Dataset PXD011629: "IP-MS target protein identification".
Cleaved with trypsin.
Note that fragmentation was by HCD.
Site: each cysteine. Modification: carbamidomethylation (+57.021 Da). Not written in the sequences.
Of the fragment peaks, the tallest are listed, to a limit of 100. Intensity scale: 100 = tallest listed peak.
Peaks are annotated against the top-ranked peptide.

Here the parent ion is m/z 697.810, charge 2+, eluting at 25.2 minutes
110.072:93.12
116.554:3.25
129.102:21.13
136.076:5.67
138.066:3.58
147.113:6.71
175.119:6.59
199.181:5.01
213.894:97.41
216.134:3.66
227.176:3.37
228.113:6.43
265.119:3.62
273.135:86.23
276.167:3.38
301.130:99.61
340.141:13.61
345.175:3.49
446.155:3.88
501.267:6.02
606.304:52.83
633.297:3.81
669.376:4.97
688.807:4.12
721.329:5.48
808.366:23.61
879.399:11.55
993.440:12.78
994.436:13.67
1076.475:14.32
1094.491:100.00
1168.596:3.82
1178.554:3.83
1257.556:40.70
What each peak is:
mz,ion
110.072,imm H
136.076,imm Y
175.119,y1
265.119,int(YT)
273.135,a2
276.167,y2
301.130,b2
606.304,y5
688.807,prec-H2O^2
721.329,y6
808.366,y7
879.399,y8
993.440,y9
994.436,y9 iso1
1076.475,y10-H2O
1094.491,y10
1257.556,y11
Peptide matches:
- HYTNASDGLCTR (confidence 0.99)
Formula: C56H87N19O21S | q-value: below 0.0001 | Organism: Homo sapiens | Residues whose order the peaks leave open: G8-C10